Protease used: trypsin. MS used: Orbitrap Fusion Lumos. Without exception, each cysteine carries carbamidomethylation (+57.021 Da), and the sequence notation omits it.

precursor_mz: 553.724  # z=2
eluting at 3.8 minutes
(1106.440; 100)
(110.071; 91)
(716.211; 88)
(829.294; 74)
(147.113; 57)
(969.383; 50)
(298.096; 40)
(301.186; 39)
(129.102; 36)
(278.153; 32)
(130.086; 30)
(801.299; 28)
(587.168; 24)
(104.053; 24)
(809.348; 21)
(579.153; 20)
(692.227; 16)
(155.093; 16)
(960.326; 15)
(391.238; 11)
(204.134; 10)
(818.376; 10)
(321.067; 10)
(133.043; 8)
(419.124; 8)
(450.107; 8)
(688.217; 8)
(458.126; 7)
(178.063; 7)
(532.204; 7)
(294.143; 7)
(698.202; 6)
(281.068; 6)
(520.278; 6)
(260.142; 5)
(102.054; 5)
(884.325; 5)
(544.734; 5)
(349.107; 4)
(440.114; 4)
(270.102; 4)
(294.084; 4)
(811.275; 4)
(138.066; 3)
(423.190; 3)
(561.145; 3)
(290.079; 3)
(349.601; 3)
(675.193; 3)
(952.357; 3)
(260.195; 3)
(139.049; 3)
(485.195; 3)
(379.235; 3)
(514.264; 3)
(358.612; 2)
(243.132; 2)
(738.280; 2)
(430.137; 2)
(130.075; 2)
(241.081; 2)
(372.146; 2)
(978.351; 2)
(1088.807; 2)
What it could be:
1. HCCEELMK (prob. 0.99)
Modified residues: only the fixed ones | Bonds covered: 7 of 7 | Neutral mass: 1105.433 Da
Fragment assignments: precursor+ = 1106.440; imm(H) = 110.071; b5+ = 716.211; b6+ = 829.294; y1+ = 147.113; y7+ = 969.383; b2+ = 298.096; y1-H2O+ = 129.102; y2+ = 278.153; y1-NH3+ = 130.086; a6+ = 801.299; b4+ = 587.168; imm(M) = 104.053; y6+ = 809.348; internal CCEE = 579.153; b7+ = 960.326; y3+ = 391.238; internal CC = 321.067; imm(C(cam)) = 133.043; internal CEE = 419.124; internal CCE = 450.107; a5+ = 688.217; b3+ = 458.126; internal CEEL = 532.204; b5-H2O+ = 698.202; y4+ = 520.278; y2-H2O+ = 260.142; imm(E) = 102.054; b3-H2O+ = 440.114; a2+ = 270.102; b4++ = 294.084; b6-H2O+ = 811.275; internal CE = 290.079; b5-H2O++ = 349.601; y7-NH3+ = 952.357; y7++ = 485.195; b5++ = 358.612; internal EL = 243.132